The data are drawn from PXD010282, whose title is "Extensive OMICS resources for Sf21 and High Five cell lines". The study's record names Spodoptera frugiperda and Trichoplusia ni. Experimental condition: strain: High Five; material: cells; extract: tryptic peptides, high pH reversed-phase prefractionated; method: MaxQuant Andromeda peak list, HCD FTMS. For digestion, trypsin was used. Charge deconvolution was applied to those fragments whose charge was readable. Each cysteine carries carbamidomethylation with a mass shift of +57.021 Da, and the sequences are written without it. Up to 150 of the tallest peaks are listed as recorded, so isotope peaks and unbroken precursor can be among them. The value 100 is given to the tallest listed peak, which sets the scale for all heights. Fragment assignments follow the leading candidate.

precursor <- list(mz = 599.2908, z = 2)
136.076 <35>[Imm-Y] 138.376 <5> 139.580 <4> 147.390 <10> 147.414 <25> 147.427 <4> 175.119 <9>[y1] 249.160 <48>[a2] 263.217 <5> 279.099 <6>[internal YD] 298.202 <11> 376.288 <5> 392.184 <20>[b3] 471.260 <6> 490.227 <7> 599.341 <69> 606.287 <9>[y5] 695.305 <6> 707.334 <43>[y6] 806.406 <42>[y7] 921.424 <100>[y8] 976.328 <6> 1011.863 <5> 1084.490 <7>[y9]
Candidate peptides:
1. LYDVTSNTER (0.99)
Formula: C50H80N14O20
Explained intensity: 66%
Bond coverage: 6 of 9
Precursor neutral mass: 1196.567 Da